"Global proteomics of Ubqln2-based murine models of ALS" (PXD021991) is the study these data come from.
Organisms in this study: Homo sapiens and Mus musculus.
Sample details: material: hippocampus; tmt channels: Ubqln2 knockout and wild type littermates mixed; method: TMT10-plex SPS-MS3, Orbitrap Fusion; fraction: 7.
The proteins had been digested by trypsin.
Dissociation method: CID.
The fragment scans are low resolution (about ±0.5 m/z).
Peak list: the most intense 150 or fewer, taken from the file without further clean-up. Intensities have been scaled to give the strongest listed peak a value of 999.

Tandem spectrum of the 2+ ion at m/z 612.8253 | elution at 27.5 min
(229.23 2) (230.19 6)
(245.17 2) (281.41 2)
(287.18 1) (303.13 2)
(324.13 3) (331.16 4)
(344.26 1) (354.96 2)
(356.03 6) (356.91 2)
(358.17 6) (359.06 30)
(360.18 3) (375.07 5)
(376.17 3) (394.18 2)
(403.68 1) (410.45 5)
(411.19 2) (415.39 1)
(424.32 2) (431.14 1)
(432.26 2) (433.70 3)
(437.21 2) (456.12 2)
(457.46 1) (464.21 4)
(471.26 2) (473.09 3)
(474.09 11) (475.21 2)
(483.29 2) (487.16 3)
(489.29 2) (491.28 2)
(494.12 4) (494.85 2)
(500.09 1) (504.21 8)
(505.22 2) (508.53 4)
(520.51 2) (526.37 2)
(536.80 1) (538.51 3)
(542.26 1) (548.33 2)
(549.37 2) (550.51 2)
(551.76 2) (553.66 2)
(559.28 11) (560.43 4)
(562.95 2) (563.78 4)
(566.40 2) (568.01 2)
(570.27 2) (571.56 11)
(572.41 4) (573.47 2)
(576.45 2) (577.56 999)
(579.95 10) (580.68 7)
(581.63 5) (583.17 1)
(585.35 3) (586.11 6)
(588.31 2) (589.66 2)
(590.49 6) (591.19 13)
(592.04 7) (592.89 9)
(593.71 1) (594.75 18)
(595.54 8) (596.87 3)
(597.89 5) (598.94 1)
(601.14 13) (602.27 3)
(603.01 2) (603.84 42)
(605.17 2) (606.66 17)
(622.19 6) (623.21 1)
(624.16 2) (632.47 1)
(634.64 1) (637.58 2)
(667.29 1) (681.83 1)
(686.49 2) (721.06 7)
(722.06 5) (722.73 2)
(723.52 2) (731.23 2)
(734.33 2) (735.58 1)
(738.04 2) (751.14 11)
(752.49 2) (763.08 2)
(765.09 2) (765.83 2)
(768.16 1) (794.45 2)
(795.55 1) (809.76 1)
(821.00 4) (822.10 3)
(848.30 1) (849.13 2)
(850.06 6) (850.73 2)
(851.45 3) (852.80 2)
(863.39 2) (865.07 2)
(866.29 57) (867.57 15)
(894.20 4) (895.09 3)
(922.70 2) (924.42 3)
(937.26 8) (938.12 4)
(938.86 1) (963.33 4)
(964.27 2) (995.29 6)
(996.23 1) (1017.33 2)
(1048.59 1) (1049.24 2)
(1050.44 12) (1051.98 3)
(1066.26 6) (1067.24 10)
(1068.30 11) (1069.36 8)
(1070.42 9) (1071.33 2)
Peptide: (tmt)-TYQEDALR (confidence 0.90)
Mods: a TMT 6/10/11-plex tag on the N-terminus
Chemical formula: C50[13C]4H86N13[15N]O18
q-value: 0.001
Protein match: Rho guanine nucleotide exchange factor 40 (Arhgef40, Q3UPH7)
Organism: Mus musculus
Precursor neutral mass: 1223.636 Da
Stretches of unproven order: T1-D5, A6-R8
Interpreted peaks:
* 359.06 = y3
* 360.18 = y3+i
* 603.84 = prec-H2O^2
* 866.29 = b5